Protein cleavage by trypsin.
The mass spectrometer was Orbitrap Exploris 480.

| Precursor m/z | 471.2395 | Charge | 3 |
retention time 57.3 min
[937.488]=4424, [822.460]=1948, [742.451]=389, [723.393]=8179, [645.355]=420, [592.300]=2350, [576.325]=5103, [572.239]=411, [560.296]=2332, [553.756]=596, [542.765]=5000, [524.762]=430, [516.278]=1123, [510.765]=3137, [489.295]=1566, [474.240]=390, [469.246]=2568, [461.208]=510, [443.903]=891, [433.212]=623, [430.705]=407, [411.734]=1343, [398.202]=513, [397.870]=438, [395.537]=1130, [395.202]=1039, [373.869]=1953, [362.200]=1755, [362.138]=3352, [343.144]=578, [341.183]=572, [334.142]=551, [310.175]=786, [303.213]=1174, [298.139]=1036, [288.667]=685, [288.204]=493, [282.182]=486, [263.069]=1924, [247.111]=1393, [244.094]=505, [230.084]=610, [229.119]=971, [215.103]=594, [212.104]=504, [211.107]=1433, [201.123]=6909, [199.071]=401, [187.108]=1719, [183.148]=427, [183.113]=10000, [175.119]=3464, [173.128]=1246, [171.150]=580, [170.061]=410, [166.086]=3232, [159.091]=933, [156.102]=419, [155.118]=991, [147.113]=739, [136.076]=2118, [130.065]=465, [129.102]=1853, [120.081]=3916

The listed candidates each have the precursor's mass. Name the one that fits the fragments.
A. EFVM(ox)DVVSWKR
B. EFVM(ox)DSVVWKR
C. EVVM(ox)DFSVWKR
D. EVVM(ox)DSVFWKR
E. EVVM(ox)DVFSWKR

EVVM(ox)DVFSWKR, choice E. b and y ion matches: 5 for A, 3 for B, 10 for C, 10 for D and 14 for E.

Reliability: firm, 99%
Annotation: [(175.119, "y1"), (303.213, "y2"), (489.295, "y3"), (576.325, "y4"), (288.667, "y4++"), (723.393, "y5"), (362.200, "y5++"), (822.460, "y6"), (411.734, "y6++"), (937.488, "y7"), (469.246, "y7++"), (542.765, "y8++"), (592.300, "y9++"), (395.202, "y9+++"), (229.119, "b2"), (510.765, "y8-CH4SO++"), (211.107, "b2-H2O"), (310.175, "b3-H2O"), (572.239, "b5-H2O"), (201.123, "a2"), (187.108, "int DV-CO"), (215.103, "int DV"), (247.111, "int VM(ox)"), (263.069, "int M(ox)D"), (362.138, "int VM(ox)D"), (461.208, "int VVM(ox)D"), (120.081, "Imm-F"), (159.091, "Imm-W"), (395.537, "y9+++ isotope")]